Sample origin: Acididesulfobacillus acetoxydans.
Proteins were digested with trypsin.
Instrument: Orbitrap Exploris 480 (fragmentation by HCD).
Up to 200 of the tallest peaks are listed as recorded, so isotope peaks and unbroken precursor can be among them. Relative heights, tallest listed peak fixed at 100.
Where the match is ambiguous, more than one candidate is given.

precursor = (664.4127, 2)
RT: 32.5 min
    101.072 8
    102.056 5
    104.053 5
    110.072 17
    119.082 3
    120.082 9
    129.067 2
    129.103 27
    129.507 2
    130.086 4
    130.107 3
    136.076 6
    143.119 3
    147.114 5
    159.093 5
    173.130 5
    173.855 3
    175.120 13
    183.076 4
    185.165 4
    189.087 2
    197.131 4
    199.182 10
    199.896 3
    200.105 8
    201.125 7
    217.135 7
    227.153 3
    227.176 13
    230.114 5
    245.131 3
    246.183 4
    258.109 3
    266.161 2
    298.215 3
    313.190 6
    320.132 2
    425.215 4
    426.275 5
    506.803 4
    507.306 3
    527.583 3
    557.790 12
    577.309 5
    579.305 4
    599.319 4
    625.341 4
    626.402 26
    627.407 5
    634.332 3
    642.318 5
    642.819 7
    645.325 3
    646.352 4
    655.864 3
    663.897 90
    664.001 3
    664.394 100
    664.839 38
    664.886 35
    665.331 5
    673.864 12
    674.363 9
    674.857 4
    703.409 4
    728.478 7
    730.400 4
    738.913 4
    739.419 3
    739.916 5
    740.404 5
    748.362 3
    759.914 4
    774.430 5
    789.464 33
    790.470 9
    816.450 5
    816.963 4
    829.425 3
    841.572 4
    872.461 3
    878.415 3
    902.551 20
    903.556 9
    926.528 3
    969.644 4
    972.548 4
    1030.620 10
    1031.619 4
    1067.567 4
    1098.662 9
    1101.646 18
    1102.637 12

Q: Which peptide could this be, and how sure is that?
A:
#1 ILAQIYPQLLR - firm, 99%

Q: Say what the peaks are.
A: 101.072 is immonium Q, 136.076 is immonium Y, 175.120 is y1, 199.182 is a2, 227.176 is b2, 298.215 is b3, 313.190 is int LAQ, 426.275 is b4, 626.402 is y5, 627.407 is y5+i, 789.464 is y6, 790.470 is y6+i, 902.551 is y7, 903.556 is y7+i, 1030.620 is y8, 1031.619 is y8+i, 1101.646 is y9

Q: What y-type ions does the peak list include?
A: y1, y5, y6, y7, y8 and y9.

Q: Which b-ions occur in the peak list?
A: b2, b3 and b4.

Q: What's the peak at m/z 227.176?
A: The peak at m/z 227.176 is b2: the first 2 residues (IL), charge 1+.